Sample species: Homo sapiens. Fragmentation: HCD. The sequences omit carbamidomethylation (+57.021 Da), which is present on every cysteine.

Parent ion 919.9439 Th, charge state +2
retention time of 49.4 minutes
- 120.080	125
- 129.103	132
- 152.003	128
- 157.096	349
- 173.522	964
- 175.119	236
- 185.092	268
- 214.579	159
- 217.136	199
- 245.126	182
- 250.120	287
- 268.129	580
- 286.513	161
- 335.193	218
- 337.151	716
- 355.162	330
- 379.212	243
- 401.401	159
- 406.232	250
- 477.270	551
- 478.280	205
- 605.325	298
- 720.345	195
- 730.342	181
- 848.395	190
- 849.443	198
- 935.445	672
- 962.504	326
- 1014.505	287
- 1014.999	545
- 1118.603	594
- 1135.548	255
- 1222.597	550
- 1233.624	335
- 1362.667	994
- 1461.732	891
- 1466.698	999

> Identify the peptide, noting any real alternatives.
{"SPTSPFSSLSQDQAATSK": "99%"}

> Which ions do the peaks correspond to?
1466.70 -> y14, 935.45 -> y9, 268.13 -> b3-H2O, 477.27 -> y5, 1222.60 -> y12, 157.10 -> a2, 355.16 -> b4-H2O, 605.33 -> y6, 185.09 -> b2, 1135.55 -> y11, 406.23 -> y4, 335.19 -> y3, 720.35 -> y7, 848.40 -> y8, 245.13 -> int(PF), 129.10 -> y1-H2O, 120.08 -> immonium F